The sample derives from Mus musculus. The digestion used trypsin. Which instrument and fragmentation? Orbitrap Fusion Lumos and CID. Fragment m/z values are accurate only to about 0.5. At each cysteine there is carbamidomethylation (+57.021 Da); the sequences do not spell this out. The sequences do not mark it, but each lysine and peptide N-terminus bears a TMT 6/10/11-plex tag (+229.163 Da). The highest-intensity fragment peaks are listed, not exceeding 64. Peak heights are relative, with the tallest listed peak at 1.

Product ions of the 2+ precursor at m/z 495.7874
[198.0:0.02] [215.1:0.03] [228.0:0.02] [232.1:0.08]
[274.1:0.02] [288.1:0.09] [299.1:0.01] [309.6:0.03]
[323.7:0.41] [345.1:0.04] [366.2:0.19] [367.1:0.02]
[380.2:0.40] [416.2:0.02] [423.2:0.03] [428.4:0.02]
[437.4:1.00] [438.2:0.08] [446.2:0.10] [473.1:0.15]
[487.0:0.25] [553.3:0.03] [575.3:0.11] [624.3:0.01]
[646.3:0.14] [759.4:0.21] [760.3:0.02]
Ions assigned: y_2-NH3 (215.1); y_2 (232.1); b_4++ (323.7); y_3 (345.1); b_5++ (380.2); y_4 (416.2); b_6++ (437.4); b_2 (438.2); precursor-H2O++ (487.0); y_5 (553.3); b_3 (575.3); b_4 (646.3); b_5 (759.4); b_5 M+1 (760.3)
Sequences that fit:
  HAHAINV (prob. 99%)
Modifications: only the fixed ones
Chemical formula: C41[13C]4H72N13[15N]O11
Calculated mass: 989.5610 Da
Share of listed intensity explained: 80%
Backbone bonds with an ion: 5 of 6
Protein match: LIM domain-binding protein 3 (Ldb3, Q9JKS4)
Taxon: Mus musculus
Residues whose order the peaks leave open: H1-A2